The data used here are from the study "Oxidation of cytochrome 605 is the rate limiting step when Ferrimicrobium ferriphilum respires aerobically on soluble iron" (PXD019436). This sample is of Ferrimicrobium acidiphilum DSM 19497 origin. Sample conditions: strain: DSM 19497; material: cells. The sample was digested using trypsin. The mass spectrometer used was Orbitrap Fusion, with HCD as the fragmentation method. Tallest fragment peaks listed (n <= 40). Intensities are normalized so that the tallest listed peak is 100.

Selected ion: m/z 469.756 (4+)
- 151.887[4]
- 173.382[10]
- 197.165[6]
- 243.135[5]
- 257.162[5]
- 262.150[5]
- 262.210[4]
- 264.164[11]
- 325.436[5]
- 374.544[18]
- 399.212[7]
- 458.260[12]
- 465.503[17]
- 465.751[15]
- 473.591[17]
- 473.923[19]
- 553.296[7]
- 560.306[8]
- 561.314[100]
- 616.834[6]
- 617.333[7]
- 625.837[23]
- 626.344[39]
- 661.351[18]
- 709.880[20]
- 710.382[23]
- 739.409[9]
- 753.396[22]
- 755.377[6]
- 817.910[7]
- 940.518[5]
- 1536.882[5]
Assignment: KLESPAQ(+0.98)PLRQ(+0.98)VGAHSR
Reliability: 98%
Modifications: deamidation on Q7 and deamidation on Q11 | Monoisotopic mass: 1874.9963 Da | Matched intensity: 85% | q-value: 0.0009 | From protein: Uncharacterized protein (FEAC_03250, A0A0D8FXF9) | Position in protein: 32-48 | Taxon: Ferrimicrobium acidiphilum | Precursor neutral mass: 1874.995 Da | Residues the ladder does not order: K1-L2, Q7-R10, V12-A14, S16-R17
Fragment annotation: 243.135 -> LE internal | 262.150 -> y2 | 374.544 -> b10³⁺ | 399.212 -> y3 | 458.260 -> b4 | 465.503 -> parent-NH3⁴⁺ | 465.751 -> parent-NH3⁴⁺ M+1 | 473.591 -> y13³⁺ | 473.923 -> y13³⁺ M+1 | 561.314 -> b10²⁺ | 616.834 -> b11-H2O²⁺ | 617.333 -> b11-NH3²⁺ | 625.837 -> b11²⁺ | 626.344 -> b6 | 661.351 -> y12²⁺ | 709.880 -> y13²⁺ | 710.382 -> y13²⁺ M+1 | 739.409 -> b14²⁺ | 753.396 -> y14²⁺ | 755.377 -> y7 | 817.910 -> y15²⁺